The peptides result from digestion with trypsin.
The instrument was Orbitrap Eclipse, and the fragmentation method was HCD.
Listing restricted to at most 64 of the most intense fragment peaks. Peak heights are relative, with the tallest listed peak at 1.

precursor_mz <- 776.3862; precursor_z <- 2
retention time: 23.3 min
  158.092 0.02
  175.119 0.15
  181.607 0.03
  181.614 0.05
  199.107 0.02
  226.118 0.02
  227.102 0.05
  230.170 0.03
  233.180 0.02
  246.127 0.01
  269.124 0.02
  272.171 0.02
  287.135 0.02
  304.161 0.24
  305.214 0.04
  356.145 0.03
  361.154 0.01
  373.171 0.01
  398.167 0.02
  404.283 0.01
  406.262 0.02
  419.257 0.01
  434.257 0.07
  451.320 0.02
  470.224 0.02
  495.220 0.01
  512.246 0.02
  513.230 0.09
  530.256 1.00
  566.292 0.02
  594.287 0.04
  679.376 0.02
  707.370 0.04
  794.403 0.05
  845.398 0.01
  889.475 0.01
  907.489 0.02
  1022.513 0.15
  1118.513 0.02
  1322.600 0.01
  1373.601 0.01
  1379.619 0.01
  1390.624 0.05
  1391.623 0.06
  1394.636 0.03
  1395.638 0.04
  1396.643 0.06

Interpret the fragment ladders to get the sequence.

At charge 2+, a precursor m/z of 776.3862 gives a neutral mass of 1550.758 Da.

y ions read from the C-terminal end; the starting point is water plus a proton (19.018):
y1 175.119: +156.101 = R
y2 304.161: +129.042 = E
y4 530.256: +226.095 = a gap that may be E + P (this step gives no order)
y? 845.398: +315.142 = a gap, not read here
y? 1118.513: +273.115 = a gap that may be C(+57.02) + L/I, or S + W (this step gives no order)
Step from the last y ion to MH+: 433.25 = E with the terminal +304.21

b ions in order from the N-terminus, measured from a proton (1.007):
b1 434.257: +433.250 = E with the terminal +304.21
b2 594.287: +160.030 = C(+57.02)
b3 707.370: +113.083 = L/I
b4 794.403: +87.033 = S
b5 907.489: +113.086 = L/I
b6 1022.513: +115.024 = D

Combined: [+304.2071]-EC[+57.0215]LSLD[226.095 Da]ER. These steps give only the mass of each gap. Read L as L or I.

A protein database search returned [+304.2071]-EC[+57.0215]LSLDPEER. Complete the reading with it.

226.095: PE, 226.095 by calculation
Its calculated mass is 1550.757 Da, and the precursor gives 1550.758.

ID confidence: almost certain, 99%
Peak assignments: 530.256 [y4], 304.161 [y2], 1022.513 [b6], 175.119 [y1], 513.230 [y4-NH3], 434.257 [b1], 227.102 [internal PE], 794.403 [b4], 594.287 [b2], 305.214 [whole tag], 707.370 [b3], 356.145 [internal PEE], 199.107 [internal PE-CO], 287.135 [y2-NH3], 679.376 [a3], 158.092 [y1-NH3], 406.262 [a1], 1118.513 [y9], 566.292 [a2], 512.246 [y4-H2O], 907.489 [b5], 845.398 [y7], 889.475 [b5-H2O], 361.154 [internal C[+57.0215]LS]